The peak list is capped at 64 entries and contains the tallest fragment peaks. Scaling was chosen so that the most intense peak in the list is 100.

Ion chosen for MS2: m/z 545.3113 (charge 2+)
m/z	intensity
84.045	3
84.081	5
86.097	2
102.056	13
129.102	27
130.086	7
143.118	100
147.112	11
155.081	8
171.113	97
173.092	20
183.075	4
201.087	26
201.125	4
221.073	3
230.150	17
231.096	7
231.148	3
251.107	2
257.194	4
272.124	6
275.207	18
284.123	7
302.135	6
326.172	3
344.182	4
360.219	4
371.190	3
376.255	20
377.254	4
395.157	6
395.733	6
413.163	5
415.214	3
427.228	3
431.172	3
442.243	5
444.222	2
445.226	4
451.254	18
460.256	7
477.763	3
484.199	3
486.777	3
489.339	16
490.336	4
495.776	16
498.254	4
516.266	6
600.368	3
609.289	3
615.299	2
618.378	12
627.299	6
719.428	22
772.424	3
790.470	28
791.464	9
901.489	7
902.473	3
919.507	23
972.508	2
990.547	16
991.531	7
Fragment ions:
mz,ion
147.112,y1 +K
275.207,y2 +K
376.255,y3 +T
489.339,y4 +L
618.378,y5 +E
719.428,y6 +T
360.219,y6^2
790.470,y7 +A
395.733,y7^2
919.507,y8 +E
460.256,y8^2
990.547,y9 +A
495.776,y9^2
171.113,b2 +VA
371.190,b4 +EA
129.102,y1-18
130.086,y1-17
257.194,y2-18
600.368,y5-18
901.489,y8-18
902.473,y8-17
451.254,y8-18^2
486.777,y9-18^2
143.118,a2
155.081,internal-AT-18
173.092,internal-AT
183.075,internal-AE-18
201.087,internal-AE
230.150,internal-TK
231.096,internal-TE
272.124,internal-AEA
284.123,internal-EAT-18
302.135,internal-EAT
326.172,internal-TEL-18
344.182,internal-TEL
445.226,internal-TELT
84.045,immonium E-18
84.081,immonium K-17
86.097,immonium L/I
102.056,immonium E
Candidates, best first: {"VAEATELTKK": 0.99}
PTMs: none
Molecular formula: C47H84N12O17
Precursor error: +0.3 ppm
Source protein: DNA-binding protein HU (hup, A0A0H2ZMW4)
Protein positions: 11-20
Order taken from the database: none

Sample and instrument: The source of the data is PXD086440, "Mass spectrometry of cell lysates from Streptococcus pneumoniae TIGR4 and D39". The study covers Streptococcus pneumoniae TIGR4 and Streptococcus pneumoniae D39. Proteins were cut into peptides with trypsin. Acquisition details: instrument Q Exactive HF, fragmentation HCD.